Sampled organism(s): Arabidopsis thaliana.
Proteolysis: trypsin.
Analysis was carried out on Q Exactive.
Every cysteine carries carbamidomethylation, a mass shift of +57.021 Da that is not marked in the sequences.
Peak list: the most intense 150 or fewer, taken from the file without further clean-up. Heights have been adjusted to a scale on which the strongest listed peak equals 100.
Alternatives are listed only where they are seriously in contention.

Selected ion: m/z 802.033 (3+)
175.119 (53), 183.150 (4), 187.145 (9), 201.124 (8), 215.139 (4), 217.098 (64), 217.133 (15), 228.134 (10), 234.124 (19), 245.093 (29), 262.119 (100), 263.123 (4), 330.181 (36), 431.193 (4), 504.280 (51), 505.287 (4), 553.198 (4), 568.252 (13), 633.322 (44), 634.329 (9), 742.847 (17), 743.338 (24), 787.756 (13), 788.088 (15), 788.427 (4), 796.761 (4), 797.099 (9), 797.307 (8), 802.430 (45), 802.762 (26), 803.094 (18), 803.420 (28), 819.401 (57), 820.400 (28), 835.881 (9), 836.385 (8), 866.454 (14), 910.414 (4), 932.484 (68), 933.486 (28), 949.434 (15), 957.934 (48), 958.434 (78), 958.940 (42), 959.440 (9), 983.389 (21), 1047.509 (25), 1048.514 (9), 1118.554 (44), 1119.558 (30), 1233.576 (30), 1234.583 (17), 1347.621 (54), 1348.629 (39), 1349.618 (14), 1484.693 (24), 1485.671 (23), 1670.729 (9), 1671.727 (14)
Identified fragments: 175.119 y1, 201.124 int. SL, 228.134 int. NL, 234.124 a2, 245.093 b2-17, 262.119 b2, 263.123 b2 13C, 431.193 int. PFGE, 504.280 y4, 505.287 y4 13C, 568.252 int. PFGEH, 633.322 y5, 634.329 y5 13C, 742.847 y12^2, 819.401 y6, 820.400 y6 13C, 835.881 y14^2, 836.385 y14^2 13C, 932.484 y7, 933.486 y7 13C, 949.434 y16-17^2, 957.934 y16^2, 958.434 y16^2 13C, 958.940 y16^2 13C2, 959.440 y16^2 13C3, 1047.509 y8, 1048.514 y8 13C, 1118.554 y9, 1119.558 y9 13C, 1233.576 y10, 1234.583 y10 13C, 1347.621 y11, 1348.629 y11 13C, 1484.693 y12, 1670.729 y14, 1671.727 y14 13C
ID: FNLDPFGEHNDADLWESLER
Estimated confidence: 99%
Molecular formula: C107H150N28O36
Theoretical neutral mass: 2403.0768 Da
Intensity explained: 72%
Bond coverage: 13 of 19
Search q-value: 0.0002
Precursor neutral mass: 2403.077 Da